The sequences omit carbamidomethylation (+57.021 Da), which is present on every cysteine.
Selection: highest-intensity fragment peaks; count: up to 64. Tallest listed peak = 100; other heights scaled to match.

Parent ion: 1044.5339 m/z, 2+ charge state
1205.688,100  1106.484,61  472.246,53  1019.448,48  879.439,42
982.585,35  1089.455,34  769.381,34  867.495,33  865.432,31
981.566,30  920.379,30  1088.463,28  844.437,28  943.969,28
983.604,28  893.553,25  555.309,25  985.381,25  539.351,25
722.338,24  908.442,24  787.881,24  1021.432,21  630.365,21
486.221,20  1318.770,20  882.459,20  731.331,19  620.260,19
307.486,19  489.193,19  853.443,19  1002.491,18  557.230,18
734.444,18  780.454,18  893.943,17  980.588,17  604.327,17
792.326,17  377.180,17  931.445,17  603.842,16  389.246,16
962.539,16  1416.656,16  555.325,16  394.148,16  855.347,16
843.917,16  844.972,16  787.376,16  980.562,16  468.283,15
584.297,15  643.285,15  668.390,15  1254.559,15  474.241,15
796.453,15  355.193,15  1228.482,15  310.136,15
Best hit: ASFANEDGQVSPGSLLLAGAIA
Confidence in the match: probable, 90%
Elemental formula: C91H146N24O32
Monoisotopic mass: 2087.0535 Da
Precursor error: -0.1 ppm
Explained intensity: 19%
Bonds covered: 6 of 21
Source protein: Electrogenic aspartate/glutamate antiporter SLC25A13, mitochondrial (SLC25A13, Q9UJS0)
Location: 509-530
Species: Homo sapiens
Observed mass: 2087.053 Da
Order not shown by the fragments: A1-A4, N5-E6, D7-G8, P12-A22
Identified fragments:
- 377.180: b4
- 620.260: b6
- 792.326: b8
- 920.379: b9
- 982.585: y11
- 1019.448: b10
- 1088.463: b11-H2O
- 1089.455: b11-NH3
- 1106.484: b11

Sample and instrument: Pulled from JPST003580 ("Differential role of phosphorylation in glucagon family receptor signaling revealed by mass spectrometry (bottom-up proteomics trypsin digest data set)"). The origin of the sample is Homo sapiens. Conditions of this sample: strain: FreeStyle 293-F; material: cells; treatment: glucagon (1-29); dose: 1 µM; time: 10 min. The sample was digested using trypsin.